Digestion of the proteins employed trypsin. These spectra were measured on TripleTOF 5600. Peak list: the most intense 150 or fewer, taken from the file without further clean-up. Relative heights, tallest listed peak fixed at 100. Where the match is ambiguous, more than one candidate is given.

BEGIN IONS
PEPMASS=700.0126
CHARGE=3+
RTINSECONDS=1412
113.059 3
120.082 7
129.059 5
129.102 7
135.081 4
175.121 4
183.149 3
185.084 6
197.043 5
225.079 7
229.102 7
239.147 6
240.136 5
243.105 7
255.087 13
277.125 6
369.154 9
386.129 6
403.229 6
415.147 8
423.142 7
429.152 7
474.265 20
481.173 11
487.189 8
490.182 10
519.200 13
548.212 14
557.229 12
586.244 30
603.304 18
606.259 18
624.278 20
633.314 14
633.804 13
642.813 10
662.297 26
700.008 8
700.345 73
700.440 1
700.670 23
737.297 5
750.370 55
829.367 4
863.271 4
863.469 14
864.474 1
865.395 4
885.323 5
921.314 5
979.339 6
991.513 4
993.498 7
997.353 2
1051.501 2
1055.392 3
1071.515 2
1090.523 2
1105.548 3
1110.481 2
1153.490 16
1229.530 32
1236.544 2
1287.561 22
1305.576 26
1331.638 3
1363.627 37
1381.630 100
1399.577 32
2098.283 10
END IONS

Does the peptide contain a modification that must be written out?
No.

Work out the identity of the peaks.
175.121 -> y1 +R, 403.229 -> y3 +LD, 474.265 -> y4 +A, 603.304 -> y5 +E, 750.370 -> y6 +F, 863.469 -> y7 +L, 991.513 -> y8 +Q, 1105.548 -> y9 +N, 239.147 -> b2-H2O, 240.136 -> b2-NH3, 829.367 -> b7-NH3, 1331.638 -> b11-NH3, 700.008 -> prec^3, 120.082 -> imm. F, 864.474 -> y7+i

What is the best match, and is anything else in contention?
{"QKPYEEAFNQLFEALDR": "confident"}

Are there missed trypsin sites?
None.

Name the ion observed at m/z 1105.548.
At m/z 1105.548 the ion is y9, which denotes the last 9 residues (NQLFEALDR), charge 1+.